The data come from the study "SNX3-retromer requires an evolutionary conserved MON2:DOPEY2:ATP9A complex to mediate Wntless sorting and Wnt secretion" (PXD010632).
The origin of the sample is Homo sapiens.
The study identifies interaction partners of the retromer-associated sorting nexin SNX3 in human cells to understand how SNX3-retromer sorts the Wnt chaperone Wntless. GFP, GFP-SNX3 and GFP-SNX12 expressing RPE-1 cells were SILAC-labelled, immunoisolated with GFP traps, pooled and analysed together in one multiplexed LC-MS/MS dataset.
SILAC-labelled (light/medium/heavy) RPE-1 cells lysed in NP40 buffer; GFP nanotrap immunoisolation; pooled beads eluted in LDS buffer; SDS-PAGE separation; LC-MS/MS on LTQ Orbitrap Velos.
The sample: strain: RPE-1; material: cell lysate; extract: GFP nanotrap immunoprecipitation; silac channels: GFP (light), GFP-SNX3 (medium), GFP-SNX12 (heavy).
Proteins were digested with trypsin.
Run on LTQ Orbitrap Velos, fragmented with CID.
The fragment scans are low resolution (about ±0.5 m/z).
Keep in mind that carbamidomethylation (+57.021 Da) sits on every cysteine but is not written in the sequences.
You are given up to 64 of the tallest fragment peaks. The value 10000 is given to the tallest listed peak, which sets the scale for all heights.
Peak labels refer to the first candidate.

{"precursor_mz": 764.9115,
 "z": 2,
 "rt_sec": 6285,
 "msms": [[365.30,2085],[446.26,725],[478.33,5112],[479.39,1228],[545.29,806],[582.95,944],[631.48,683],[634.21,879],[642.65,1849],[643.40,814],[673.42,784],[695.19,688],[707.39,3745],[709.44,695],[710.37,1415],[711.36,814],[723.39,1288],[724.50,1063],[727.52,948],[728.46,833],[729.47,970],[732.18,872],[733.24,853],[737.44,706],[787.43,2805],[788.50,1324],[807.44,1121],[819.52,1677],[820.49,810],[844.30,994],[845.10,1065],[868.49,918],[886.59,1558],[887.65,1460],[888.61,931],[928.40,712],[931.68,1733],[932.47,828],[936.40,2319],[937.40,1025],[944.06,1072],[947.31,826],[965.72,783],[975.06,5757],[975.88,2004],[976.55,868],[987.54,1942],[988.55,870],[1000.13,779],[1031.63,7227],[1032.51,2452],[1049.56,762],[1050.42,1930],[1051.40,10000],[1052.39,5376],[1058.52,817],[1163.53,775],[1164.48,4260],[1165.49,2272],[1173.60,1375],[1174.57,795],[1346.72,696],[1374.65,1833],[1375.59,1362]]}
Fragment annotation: 365.30 y3, 478.33 y4, 479.39 y4 isotope, 582.95 b9++, 631.48 b10++, 707.39 y11++, 710.37 b5, 711.36 b5 isotope, 807.44 b6, 819.52 y7, 820.49 y7 isotope, 936.40 b7, 937.40 b7 isotope, 1051.40 b8, 1052.39 b8 isotope, 1164.48 b9, 1165.49 b9 isotope, 1346.72 a11, 1374.65 b11, 1375.59 b11 isotope
Interpretation: DEWLR[Label:13C(6)15N(4)]PEDLPIK[Label:13C(6)15N(2)] - 0.99
Modified residues: a heavy SILAC label on R5 and a heavy SILAC label on K12 | Monoisotopic mass: 1527.8052 Da | Precursor error: +2.1 ppm | Matched intensity: 45% | Protein match: Serine--tRNA ligase, cytoplasmic (SARS1, P49591) | Position in protein: 282-293 | Organism: Homo sapiens | Precursor neutral mass: 1527.808 Da | Order not shown by the fragments: E2-R5